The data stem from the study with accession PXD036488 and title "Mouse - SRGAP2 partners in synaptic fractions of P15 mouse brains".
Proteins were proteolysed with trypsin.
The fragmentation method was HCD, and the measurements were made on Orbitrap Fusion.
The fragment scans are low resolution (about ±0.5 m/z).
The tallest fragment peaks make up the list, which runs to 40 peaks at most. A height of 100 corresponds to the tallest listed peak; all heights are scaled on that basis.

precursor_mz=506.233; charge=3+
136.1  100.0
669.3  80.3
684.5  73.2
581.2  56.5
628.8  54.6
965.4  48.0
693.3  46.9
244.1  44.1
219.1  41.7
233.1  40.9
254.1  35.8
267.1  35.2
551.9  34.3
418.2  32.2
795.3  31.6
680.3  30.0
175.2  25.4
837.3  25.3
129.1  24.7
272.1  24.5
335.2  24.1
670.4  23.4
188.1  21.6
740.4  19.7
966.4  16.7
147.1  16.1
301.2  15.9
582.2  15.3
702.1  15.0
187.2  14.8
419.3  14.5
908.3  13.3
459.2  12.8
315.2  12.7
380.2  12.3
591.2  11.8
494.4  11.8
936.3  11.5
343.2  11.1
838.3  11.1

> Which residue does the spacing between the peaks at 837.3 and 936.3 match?
They sit 99.0 apart, and that matches valine (V) (residue mass 99.1).

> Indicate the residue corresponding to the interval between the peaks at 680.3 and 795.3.
Here the gap is 115.0, a match for aspartate (D) with its residue mass of 115.0.

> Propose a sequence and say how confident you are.
MEGPHGLDVYNER (99%)

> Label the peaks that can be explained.
136.1 imm Y; 175.2 y1; 233.1 a2; 418.2 y3; 551.9 y9++; 581.2 y4; 582.2 y4 isotope; 591.2 y10-H2O++ or b6-H2O; 628.8 y11++; 680.3 y5; 693.3 y12++; 795.3 y6; 837.3 b8; 838.3 b8 isotope; 908.3 y7; 936.3 b9; 965.4 y8; 966.4 y8 isotope

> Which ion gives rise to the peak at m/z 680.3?
The ion observed at m/z 680.3 is y5. It represents the last 5 residues (VYNER), charge 1+.

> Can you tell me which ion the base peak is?
The ion imm Y accounts for m/z 136.1: the immonium ion of tyrosine.

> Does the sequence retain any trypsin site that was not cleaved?
No.

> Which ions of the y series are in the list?
y1, y3, y4, y5, y6, y7, y8, y9, y11 and y12.